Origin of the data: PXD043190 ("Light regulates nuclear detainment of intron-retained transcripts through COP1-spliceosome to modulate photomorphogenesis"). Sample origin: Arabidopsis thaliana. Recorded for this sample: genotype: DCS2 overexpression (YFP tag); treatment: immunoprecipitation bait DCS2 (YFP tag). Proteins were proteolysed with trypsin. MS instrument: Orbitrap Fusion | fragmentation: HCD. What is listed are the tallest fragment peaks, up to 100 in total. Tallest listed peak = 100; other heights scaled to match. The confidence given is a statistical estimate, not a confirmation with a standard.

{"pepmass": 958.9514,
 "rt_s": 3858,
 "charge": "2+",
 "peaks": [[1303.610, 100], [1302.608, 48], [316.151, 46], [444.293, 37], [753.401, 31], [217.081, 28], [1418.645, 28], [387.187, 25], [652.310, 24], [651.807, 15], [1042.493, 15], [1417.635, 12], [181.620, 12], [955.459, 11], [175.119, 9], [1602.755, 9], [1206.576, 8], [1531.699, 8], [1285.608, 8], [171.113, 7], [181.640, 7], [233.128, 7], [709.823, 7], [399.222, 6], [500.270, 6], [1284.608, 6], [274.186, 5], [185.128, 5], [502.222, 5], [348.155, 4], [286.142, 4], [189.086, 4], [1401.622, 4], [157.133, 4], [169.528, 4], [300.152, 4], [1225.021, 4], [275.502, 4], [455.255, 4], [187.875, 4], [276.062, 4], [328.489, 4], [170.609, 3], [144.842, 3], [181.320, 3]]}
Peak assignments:
AL-CO internal	157.13
VA internal	171.11
y(1)	175.12
AL internal	185.13
a(2)	189.09
b(2)	217.08
y(2)	274.19
DVA internal	286.14
b(3)	316.15
PYS internal	348.16
b(4)	387.19
DVAL internal	399.22
y(4)	444.29
b(5)	500.27
y(12)^2	651.81
y(12)^2 M+1	652.31
y(7)	753.40
y(9)	955.46
y(10)	1042.49
y(12)-H2O	1284.61
y(12)-H2O M+1	1285.61
y(12)	1302.61
y(13)	1417.64
Putative IDs:
#1 TDVALDPYSSDGHDGIVR 0.99
Modifications: none
Elemental formula: C81H125N23O31
Precursor error: -1.5 ppm
Explained intensity: 61%
Cleavages seen: 11 of 17
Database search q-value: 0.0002
Neutral mass: 1915.888 Da
Specificity: one end was not made by the enzyme